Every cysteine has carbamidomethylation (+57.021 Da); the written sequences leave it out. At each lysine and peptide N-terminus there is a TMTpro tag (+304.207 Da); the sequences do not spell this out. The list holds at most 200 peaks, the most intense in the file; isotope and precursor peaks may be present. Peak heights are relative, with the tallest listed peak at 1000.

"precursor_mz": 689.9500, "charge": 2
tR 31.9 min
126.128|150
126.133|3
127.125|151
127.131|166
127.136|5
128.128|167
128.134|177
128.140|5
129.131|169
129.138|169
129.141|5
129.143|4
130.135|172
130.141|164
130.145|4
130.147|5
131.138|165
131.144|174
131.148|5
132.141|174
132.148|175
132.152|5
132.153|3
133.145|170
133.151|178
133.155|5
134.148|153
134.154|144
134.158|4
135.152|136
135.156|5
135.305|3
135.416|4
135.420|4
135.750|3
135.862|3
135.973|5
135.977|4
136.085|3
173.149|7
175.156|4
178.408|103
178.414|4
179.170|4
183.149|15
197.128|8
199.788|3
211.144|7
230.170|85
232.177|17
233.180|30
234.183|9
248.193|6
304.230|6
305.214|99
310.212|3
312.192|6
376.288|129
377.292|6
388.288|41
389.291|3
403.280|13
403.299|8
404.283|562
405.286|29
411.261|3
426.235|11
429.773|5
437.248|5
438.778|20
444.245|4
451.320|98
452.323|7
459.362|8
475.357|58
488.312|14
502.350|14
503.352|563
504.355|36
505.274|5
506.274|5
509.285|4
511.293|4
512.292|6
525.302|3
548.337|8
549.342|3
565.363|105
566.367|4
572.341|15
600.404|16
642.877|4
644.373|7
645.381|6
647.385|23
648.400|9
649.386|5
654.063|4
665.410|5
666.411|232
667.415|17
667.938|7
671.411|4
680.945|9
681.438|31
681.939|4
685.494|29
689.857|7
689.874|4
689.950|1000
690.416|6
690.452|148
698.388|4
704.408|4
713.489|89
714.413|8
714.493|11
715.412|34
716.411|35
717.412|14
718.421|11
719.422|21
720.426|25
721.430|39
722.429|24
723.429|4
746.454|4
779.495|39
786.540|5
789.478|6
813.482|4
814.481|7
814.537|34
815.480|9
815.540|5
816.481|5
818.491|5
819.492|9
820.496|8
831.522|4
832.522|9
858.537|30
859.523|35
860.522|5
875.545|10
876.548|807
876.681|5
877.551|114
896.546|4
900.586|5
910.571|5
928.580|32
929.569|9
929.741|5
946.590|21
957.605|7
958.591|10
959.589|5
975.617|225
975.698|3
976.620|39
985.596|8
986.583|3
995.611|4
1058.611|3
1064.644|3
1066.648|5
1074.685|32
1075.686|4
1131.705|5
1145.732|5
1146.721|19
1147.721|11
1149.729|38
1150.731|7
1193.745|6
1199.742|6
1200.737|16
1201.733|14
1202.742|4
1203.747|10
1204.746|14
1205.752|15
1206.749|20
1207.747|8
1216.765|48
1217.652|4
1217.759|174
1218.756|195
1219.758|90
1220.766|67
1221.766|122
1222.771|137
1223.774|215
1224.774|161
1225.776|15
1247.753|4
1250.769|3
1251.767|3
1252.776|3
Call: VVPITNK 99%
Elemental formula: C51[13C]14H113N11[15N]4O16; Monoisotopic mass: 1377.8841 Da; Precursor error: +1.0 ppm; Explained intensity: 77%; Bonds covered: 6 of 6; Species: Homo sapiens; Observed mass: 1377.885 Da; Order not shown by the fragments: none
Marked peaks: y1+ at 451.320, y2+ at 565.363, y3+ at 666.411, y4+ at 779.495, y5+ at 876.548, y5++ at 438.778, y6+ at 975.617, y6++ at 488.312, b1+ at 404.283, b2+ at 503.352, b3+ at 600.404, b4+ at 713.489, b5+ at 814.537, b6+ at 928.580, y2-NH3+ at 548.337, y3-H2O+ at 648.400, y3-NH3+ at 649.386, y5-H2O+ at 858.537, y5-NH3+ at 859.523, y5-H2O++ at 429.773, y6-H2O+ at 957.605, y6-NH3+ at 958.591, b6-H2O+ at 910.571, a1+ at 376.288, a2+ at 475.357, a4+ at 685.494, a5+ at 786.540, a6+ at 900.586, parent-H2O++ at 680.945, parent-NH3++ at 681.438, parent++ at 689.950, int. PI-CO at 183.149, int. VP at 197.128, int. PI at 211.144, int. VPI at 310.212, int. PIT at 312.192, int. VPIT at 411.261, int. PITN at 426.235, whole tag at 305.214, tag reporter at 126.128, tag reporter at 126.133, tag reporter at 127.125, tag reporter at 127.131, tag reporter at 127.136, tag reporter at 128.128, tag reporter at 128.134, tag reporter at 128.140, tag reporter at 129.131, tag reporter at 129.138, tag reporter at 129.141, tag reporter at 129.143, tag reporter at 130.135, tag reporter at 130.141, tag reporter at 130.145, tag reporter at 130.147, tag reporter at 131.138, tag reporter at 131.144, tag reporter at 131.148, tag reporter at 132.141, tag reporter at 132.148, tag reporter at 132.152, tag reporter at 132.153, tag reporter at 133.145, tag reporter at 133.151, tag reporter at 133.155, tag reporter at 134.148, tag reporter at 134.154, tag reporter at 134.158, tag reporter at 135.152, tag reporter at 135.156, a1+ 13C at 377.292, b1+ 13C at 405.286, y1+ 13C at 452.323, b2+ 13C at 504.355, y2-NH3+ 13C at 549.342, y2+ 13C at 566.367, y3+ 13C at 667.415, parent-NH3++ 13C at 681.939, parent++ 13C at 690.452, b4+ 13C at 714.493, b5+ 13C at 815.540, y5-NH3+ 13C at 860.522, y5+ 13C at 877.551, y6-NH3+ 13C at 959.589, y6+ 13C at 976.620

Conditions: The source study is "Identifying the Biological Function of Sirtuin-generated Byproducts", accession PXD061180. Sample species: Homo sapiens. Enzyme used for proteolysis: trypsin. Tandem mass spectra were obtained on Orbitrap Fusion Lumos by means of HCD fragmentation.